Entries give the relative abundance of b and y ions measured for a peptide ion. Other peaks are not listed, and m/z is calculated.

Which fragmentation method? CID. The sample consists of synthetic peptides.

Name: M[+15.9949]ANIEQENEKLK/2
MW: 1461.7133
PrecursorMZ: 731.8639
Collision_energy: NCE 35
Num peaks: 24
219.08 25 b2
260.20 24 y2
333.12 13 b3
388.29 3 y3
444.74 1 y7^2
509.26 2 y8^2
517.33 3 y4
565.81 8 y9^2
575.25 2 b5
602.27 5 b10^2
622.83 100 y10^2
631.38 51 y5
658.35 20 y11^2
703.31 24 b6
760.42 2 y6
832.35 15 b7
888.48 3 y7
1017.52 1 y8
1075.44 2 b9
1130.61 1 y9
1203.53 22 b10
1244.65 57 y10
1315.69 9 y11
1316.62 51 b11

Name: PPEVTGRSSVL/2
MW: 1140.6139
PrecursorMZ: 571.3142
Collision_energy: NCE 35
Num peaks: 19
195.11 3 b2
231.17 2 y2
324.16 7 b3
369.20 3 b7^2
412.72 2 b8^2
423.22 8 b4
456.23 21 b9^2
474.26 2 y9^2
505.77 44 b10^2
522.79 100 y10^2
524.27 5 b5
618.36 17 y6
719.40 35 y7
737.39 2 b7
818.47 36 y8
911.46 3 b9
947.52 17 y9
1010.53 2 b10
1044.57 26 y10

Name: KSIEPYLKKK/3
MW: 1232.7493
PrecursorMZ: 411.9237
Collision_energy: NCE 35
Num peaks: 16
147.11 5 y1
258.70 2 y4^2
275.21 2 y2
388.76 52 y6^2
403.30 17 y3
453.28 5 y7^2
458.26 12 b4
480.28 2 b8^2
509.82 17 y8^2
516.39 12 y4
544.33 100 b9^2
553.33 90 y9^2
555.31 5 b5
718.38 2 b6
776.50 10 y6
959.56 5 b8

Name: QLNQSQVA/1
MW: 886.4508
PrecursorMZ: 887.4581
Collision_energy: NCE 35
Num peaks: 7
356.19 5 b3
484.25 9 b4
532.27 5 y5
571.28 14 b5
646.32 19 y6
699.34 37 b6
798.41 100 b7

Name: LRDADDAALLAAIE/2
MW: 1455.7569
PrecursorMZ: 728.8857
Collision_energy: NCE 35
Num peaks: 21
261.14 5 y2
332.18 3 y3
403.22 5 y4
471.24 2 b9^2
516.30 5 y5
527.78 7 b10^2
563.30 22 b11^2
571.28 2 b5
598.82 100 b12^2
629.39 4 y6
655.36 75 b13^2
672.34 8 y13^2
686.31 2 b6
700.42 2 y7
757.35 2 b7
828.38 6 b8
941.47 13 b9
1054.55 15 b10
1125.59 14 b11
1196.63 24 b12
1309.71 1 b13

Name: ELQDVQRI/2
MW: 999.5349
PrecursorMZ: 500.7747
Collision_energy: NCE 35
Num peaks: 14
243.13 7 b2
288.20 56 y2
371.19 14 b3
379.71 26 y6^2
416.26 100 y3
435.23 38 b7^2
436.25 3 y7^2
486.22 5 b4
515.33 18 y4
585.29 10 b5
630.36 45 y5
713.35 5 b6
758.42 17 y6
869.45 4 b7

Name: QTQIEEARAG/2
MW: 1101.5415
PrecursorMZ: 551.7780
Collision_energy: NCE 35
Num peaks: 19
230.11 5 b2
303.18 18 y3
358.17 4 b3
373.20 1 y7^2
374.21 37 y4
437.22 7 y8^2
471.26 14 b4
478.74 19 b8^2
487.75 7 y9^2
503.26 53 y5
514.26 8 b9^2
600.30 4 b5
632.30 100 y6
729.34 5 b6
745.38 37 y7
800.38 2 b7
873.44 18 y8
956.48 14 b8
974.49 1 y9

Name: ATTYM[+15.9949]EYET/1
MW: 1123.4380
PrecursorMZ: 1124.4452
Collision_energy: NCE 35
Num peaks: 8
541.21 4 y4
584.24 4 b5
688.25 6 y5
713.28 13 b6
851.31 6 y6
876.34 41 b7
952.36 7 y7
1005.39 100 b8

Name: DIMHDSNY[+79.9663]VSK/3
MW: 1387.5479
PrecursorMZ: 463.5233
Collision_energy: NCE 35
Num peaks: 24
147.11 2 y1
229.12 11 b2
234.14 3 y2
249.11 1 b4^2
288.63 2 y4^2
333.21 6 y3
345.65 2 y5^2
350.14 9 b6^2
360.16 3 b3
389.16 2 y6^2
407.16 11 b7^2
497.22 2 b4
515.21 5 y8^2
528.68 8 b8^2
576.24 5 y4
578.21 4 b9^2
580.73 100 y9^2
612.24 22 b5
621.73 5 b10^2
637.27 4 y10^2
690.29 1 y5
699.28 5 b6
813.32 2 b7
892.34 1 y7

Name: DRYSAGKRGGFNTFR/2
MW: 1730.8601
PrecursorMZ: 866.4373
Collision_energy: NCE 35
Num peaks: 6
730.87 16 y13^2
778.38 1 b7
779.38 40 b14^2
798.39 5 y7
808.92 100 y14^2
934.49 1 b8

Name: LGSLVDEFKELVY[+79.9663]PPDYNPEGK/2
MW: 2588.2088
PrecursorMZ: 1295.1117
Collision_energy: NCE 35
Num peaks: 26
430.23 5 y4
544.27 3 y5
585.32 1 b6
707.34 12 y6
714.37 2 b7
822.36 4 y7
861.44 6 b8
919.42 3 y8
989.53 4 b9
1016.47 100 y9
1118.57 6 b10
1129.03 1 b19^2
1166.54 1 y19^2
1193.55 1 b20^2
1210.06 4 y20^2
1231.66 11 b11
1259.50 32 y10
1330.73 17 b12
1358.57 6 y11
1471.65 8 y12
1573.76 55 b13
1600.69 2 y13
1670.81 1 b14
1728.79 2 y14
1875.86 2 y15
1882.89 5 b16

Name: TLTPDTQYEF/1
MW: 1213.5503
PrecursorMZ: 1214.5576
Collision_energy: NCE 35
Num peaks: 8
586.25 1 y4
629.31 1 b6
687.30 4 y5
757.37 6 b7
899.38 100 y7
920.44 16 b8
1000.43 65 y8
1049.48 30 b9

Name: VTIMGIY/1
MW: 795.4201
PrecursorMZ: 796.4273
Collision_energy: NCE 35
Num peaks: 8
295.17 2 y2
314.21 2 b3
445.25 4 b4
483.23 9 y4
502.27 14 b5
596.31 7 y5
615.35 100 b6
697.36 6 y6